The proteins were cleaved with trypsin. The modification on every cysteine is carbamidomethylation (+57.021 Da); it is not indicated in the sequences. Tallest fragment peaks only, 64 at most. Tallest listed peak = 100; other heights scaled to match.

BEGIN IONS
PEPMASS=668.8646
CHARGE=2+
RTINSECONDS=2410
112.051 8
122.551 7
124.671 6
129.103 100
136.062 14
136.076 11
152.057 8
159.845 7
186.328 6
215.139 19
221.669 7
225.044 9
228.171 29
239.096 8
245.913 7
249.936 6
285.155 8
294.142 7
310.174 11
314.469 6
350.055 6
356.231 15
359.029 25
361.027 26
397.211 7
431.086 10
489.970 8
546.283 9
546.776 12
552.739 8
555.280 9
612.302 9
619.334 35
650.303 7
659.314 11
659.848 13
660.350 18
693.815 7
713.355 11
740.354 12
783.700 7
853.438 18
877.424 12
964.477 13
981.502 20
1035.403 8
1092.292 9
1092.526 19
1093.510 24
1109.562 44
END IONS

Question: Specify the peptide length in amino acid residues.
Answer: It contains 11 residues.

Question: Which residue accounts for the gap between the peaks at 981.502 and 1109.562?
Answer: For a gap of 128.060, the match is glutamine (Q), with residue mass 128.059.

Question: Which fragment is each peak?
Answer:
- 310.17: y2 +YK
- 397.21: y3 +S
- 612.30: y5 +QS
- 740.35: y6 +Q
- 853.44: y7 +L
- 981.50: y8 +Q
- 1109.56: y9 +Q
- 555.28: y9^2+
- 619.33: y10^2+ +K
- 228.17: b2 +VK
- 356.23: b3 +Q
- 129.10: y1-18
- 964.48: y8-17
- 1092.53: y9-17
- 546.28: y9-18^2+
- 546.78: y9-17^2+
- 659.85: precursor-18^2+
- 660.35: precursor-17^2+
- 136.08: immonium Y

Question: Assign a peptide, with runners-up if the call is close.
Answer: VKQQLQQSSYK (very high)

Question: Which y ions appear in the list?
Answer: y2, y3, y5, y6, y7, y8, y9 and y10.